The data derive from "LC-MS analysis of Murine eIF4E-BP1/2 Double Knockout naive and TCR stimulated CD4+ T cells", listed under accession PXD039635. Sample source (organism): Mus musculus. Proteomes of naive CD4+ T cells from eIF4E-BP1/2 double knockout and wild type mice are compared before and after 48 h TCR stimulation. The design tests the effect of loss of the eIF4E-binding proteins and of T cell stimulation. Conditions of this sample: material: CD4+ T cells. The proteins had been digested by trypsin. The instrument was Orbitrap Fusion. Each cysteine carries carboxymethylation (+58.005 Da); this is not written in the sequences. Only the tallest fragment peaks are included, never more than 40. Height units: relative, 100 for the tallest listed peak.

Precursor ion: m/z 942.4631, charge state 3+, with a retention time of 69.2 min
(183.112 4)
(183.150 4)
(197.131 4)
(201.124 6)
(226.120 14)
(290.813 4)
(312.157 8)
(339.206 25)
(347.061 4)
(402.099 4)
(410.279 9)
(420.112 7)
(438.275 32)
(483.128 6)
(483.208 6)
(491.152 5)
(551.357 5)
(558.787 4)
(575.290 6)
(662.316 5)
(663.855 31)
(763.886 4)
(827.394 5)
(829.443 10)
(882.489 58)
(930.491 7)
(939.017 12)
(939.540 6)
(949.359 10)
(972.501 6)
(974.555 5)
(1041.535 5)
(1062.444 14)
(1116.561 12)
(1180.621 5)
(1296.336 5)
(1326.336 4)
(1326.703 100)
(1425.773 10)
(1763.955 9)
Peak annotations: 829.443 y7, 930.491 y8, 1116.561 y10, 558.787 y10++, 1326.703 y12, 663.855 y12++, 1425.773 y13, 1763.955 y16, 882.489 y16++, 939.017 y17++, 974.555 y18++, 201.124 b2, 949.359 b8, 1062.444 b9, 1041.535 y9-H2O, 183.112 b2-H2O, 312.157 b3-H2O, 197.131 int VP, 226.120 int PQ, 339.206 int IPQ, 402.099 int EEC-H2O, 420.112 int EEC, 438.275 int PQLV, 491.152 int CEEA
Plausible peptides:
1. VTEECEEAIPQLVPIGETPDKENVK | fairly confident
Modifications: only the fixed ones
Mass error: -0.5 ppm
Bond coverage: 9 of 24
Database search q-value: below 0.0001
Species: Mus musculus
Neutral mass: 2824.367 Da